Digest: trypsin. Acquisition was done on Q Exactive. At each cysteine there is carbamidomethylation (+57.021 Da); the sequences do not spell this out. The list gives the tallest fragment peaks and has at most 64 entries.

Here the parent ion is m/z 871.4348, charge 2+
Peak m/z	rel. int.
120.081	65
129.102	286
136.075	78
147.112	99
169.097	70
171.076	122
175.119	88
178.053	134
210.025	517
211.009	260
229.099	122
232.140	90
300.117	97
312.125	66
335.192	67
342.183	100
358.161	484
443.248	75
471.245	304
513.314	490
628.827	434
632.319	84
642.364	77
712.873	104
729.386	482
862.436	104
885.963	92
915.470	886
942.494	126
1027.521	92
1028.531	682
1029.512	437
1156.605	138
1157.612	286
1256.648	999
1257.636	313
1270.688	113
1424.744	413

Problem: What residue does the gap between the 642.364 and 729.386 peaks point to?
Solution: It works out to 87.022, which fits serine (S) (residue mass 87.032).

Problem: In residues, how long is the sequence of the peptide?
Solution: Number of residues: 16.

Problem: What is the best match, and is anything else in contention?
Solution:
1. STEPAPMIWSEPLAGR (prob. 0.99)

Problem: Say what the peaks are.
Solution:
ion	m/z
int(PA)	169.097
b2-18	171.076
y1	175.119
int(PM)	229.099
y2	232.140
b3-18	300.117
int(PMI)	342.183
y5	513.314
y11(2+)	628.827
y6	642.364
y13(2+)	712.873
y7	729.386
precursor-18(2+)	862.436
y8	915.470
y11	1256.648
y13	1424.744